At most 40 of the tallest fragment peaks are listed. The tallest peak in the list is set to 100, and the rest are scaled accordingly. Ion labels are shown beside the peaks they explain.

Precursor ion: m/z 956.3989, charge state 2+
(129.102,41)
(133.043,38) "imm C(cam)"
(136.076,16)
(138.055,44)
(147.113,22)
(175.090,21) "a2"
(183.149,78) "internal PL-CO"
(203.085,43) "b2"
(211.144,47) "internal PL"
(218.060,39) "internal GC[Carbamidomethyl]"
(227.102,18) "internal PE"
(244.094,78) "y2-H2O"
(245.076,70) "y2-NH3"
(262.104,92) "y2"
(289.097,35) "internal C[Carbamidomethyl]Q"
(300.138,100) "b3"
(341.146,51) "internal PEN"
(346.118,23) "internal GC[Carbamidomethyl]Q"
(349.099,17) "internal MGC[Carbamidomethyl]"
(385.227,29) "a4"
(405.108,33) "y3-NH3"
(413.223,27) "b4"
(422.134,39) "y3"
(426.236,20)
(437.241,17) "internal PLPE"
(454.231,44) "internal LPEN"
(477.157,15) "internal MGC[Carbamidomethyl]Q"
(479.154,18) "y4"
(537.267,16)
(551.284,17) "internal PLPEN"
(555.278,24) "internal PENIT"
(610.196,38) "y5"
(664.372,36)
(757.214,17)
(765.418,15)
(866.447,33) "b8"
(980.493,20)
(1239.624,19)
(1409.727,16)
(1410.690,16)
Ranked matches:
1. MAPLPENITSTM[Oxidation]MGC[Carbamidomethyl]QD: 0.98
PTMs: oxidation on M12 and carbamidomethylation on C15
Molecular formula: C76H126N20O29S4
Intensity explained: 79%
Cleavages seen: 8 of 16
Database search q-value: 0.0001
Neutral mass: 1910.783 Da

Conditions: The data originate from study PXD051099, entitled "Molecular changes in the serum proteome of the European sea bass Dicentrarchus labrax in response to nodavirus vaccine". Origin (species): Dicentrarchus labrax. Sample details: material: blood serum. Digestion of the proteins employed trypsin. The mass spectrometer was Orbitrap Exploris 480.